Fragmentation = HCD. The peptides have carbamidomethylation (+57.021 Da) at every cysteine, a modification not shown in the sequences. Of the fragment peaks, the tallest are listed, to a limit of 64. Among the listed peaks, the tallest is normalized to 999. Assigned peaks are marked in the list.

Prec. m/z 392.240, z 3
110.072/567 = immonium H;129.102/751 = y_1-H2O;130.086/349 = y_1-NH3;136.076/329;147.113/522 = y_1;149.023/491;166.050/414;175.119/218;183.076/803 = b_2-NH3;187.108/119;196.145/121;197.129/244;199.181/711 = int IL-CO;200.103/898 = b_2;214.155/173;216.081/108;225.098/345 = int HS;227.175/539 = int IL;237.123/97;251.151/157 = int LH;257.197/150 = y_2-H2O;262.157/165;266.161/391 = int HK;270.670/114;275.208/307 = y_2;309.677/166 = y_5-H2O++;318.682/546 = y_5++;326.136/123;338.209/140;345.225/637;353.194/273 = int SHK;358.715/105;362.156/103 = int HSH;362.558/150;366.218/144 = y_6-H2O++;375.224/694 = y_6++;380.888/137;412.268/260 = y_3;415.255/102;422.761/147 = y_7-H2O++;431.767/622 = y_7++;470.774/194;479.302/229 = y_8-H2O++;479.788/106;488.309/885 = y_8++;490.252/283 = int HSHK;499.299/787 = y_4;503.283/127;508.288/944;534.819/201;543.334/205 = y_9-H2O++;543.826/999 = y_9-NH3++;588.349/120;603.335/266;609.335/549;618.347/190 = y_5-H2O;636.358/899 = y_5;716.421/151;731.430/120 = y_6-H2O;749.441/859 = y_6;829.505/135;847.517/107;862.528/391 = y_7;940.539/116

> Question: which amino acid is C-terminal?
K, lysine.

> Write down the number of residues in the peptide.
Peptide length = 10 residues.

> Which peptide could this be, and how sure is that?
#1 AQILLHSHKK (99%)

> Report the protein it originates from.
Cytosolic non-specific dipeptidase (CNDP2, Q96KP4), residues 293 to 302.

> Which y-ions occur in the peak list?
y1, y2, y3, y4, y5, y6, y7 and y8.

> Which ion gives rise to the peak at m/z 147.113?
The signal at m/z 147.113 corresponds to y_1, namely the last residue (K), charge 1+.